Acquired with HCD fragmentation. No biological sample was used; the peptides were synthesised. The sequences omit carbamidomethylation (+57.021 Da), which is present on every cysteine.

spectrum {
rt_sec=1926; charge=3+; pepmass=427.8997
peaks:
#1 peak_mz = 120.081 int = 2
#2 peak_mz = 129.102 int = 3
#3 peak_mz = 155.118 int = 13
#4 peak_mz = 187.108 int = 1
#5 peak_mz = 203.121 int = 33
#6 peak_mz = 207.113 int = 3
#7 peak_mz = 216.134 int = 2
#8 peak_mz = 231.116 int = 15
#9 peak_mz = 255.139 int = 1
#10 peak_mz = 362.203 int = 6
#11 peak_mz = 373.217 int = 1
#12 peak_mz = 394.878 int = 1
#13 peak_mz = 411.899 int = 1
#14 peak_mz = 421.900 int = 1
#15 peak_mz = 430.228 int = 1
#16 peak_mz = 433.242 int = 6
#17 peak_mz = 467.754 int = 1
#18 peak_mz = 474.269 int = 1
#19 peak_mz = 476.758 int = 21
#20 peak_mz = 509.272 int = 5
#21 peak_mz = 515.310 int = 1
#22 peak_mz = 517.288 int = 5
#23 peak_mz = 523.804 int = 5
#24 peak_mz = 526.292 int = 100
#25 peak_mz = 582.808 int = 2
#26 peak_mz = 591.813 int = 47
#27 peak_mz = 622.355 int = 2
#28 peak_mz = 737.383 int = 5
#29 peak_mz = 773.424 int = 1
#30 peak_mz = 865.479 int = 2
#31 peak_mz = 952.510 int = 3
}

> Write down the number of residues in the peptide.
Number of residues: 12.

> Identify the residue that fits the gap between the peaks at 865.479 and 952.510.
The difference is 87.031, which corresponds to serine (S), residue mass 87.032.

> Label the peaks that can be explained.
362.203 is y4; 509.272 is y5 +F; 255.139 is y5²⁺; 622.355 is y6 +L; 737.383 is y7 +D; 865.479 is y8 +K; 433.242 is y8²⁺; 952.510 is y9 +S; 476.758 is y9²⁺; 526.292 is y10²⁺ +V; 591.813 is y11²⁺ +M; 394.878 is y11³⁺; 231.116 is b2 +VM; 773.424 is b7; 129.102 is y1-H2O; 187.108 is y2-NH3; 467.754 is y9-H2O²⁺; 517.288 is y10-H2O²⁺; 582.808 is y11-H2O²⁺; 203.121 is a2; 421.900 is parent-H2O³⁺; 216.134 is internal SK; 430.228 is internal VSKD; 120.081 is F immonium

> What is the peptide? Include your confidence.
VMVSKDLFGTGK
Estimated confidence: 99%